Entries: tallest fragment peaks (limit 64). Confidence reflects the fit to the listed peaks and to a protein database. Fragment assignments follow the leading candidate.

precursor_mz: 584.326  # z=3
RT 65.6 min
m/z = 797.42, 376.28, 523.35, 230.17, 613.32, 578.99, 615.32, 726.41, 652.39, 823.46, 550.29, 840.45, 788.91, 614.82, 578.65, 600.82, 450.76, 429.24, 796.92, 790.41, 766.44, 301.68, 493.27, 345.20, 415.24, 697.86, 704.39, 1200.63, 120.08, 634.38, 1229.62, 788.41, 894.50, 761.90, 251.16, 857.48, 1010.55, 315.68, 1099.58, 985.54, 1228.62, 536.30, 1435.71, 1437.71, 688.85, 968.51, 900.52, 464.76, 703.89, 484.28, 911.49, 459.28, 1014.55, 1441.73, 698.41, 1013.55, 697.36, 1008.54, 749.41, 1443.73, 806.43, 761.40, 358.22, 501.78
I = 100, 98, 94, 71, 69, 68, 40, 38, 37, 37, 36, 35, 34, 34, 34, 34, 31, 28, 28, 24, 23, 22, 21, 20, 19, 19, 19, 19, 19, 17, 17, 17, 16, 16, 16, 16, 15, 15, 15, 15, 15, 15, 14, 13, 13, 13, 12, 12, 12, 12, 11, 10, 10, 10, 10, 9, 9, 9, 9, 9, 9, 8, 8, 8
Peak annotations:
| m/z | ion |
|---|---|
| 376.28 | y1 |
| 523.35 | y2 |
| 230.17 | intact tag |
| 613.32 | b3-NH3 |
| 578.99 | p-NH3+++ isotope |
| 615.32 | b9++ isotope |
| 726.41 | b4-NH3 |
| 652.39 | y3 |
| 823.46 | y5 |
| 550.29 | b8++ |
| 840.45 | b5-NH3 |
| 614.82 | b9++ |
| 578.65 | p-NH3+++ |
| 429.24 | b5++ |
| 766.44 | y4 |
| 493.27 | b7++ |
| 345.20 | b1 |
| 704.39 | y10++ isotope |
| 1200.63 | a9 |
| 120.08 | Imm-F |
| 634.38 | y3-H2O |
| 1229.62 | b9 isotope |
| 894.50 | y6 |
| 251.16 | b2++ |
| 857.48 | b5 |
| 315.68 | b3++ |
| 1099.58 | b8 |
| 985.54 | b7 |
| 1228.62 | b9 |
| 968.51 | b7-NH3 |
| 464.76 | b6++ |
| 703.89 | y10++ |
| 484.28 | b2-NH3 |
| 911.49 | b6-NH3 |
| 1008.54 | y7 |
| 749.41 | y4-NH3 |
| 806.43 | y5-NH3 |
Call: (tmt)-DRELNAGNEFK(tmt)
Conf.: confident
Share of listed intensity explained: 67% | Species: Desulfitobacterium hafniense | Neutral mass: 1749.956 Da

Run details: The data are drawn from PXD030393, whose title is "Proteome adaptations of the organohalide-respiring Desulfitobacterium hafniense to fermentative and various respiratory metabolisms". The sample comes from Desulfitobacterium hafniense DCB-2. Sample details: strain: DCB-2; material: cells; extract: OFF-Gel peptide fraction; fraction: 02. Peptides were produced with trypsin as the protease. MS instrument: Orbitrap Fusion Lumos | fragmentation: HCD.